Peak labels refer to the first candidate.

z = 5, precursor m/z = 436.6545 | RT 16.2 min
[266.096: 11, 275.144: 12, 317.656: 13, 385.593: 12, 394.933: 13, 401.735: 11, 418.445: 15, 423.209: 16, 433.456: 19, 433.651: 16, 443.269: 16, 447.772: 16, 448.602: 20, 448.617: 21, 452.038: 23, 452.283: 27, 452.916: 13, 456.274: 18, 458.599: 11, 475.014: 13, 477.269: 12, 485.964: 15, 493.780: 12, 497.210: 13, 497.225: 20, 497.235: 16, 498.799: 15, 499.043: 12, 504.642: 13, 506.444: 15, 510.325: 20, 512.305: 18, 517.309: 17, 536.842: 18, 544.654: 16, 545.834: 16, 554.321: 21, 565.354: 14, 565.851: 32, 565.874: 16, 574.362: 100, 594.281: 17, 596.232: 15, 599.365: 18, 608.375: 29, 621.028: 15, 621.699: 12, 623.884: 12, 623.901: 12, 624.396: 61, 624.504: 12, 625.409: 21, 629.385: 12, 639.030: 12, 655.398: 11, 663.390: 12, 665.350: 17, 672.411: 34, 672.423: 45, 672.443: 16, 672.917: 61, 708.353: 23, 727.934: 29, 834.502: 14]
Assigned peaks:
ion	m/z
y10++	574.362
y11++ +V	623.884
y12++ +P	672.423
y12+++	448.617
b6	708.353
b12+++	458.599
y10-H2O++	565.354
y10-NH3++	565.851
y13-NH3++	727.934
b4-NH3	497.225
b5-NH3	594.281
ID: GNWRPPQPVKGRVVRASFK - very likely, 90%
Modified residues: none
Formula: C99H159N33O23
Protein match: Carbonic anhydrase 3 (Ca3, P16015)
Position in protein: 242-260
Order not shown by the fragments: G1-P6, K10-R12, V13-K19

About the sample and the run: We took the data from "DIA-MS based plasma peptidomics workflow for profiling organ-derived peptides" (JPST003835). Species sampled: Mus musculus. Sample conditions: material: liver; extract: endogenous peptide extract. No digest: the peptides were measured without adding a protease. What were the spectra measured on? timsTOF HT.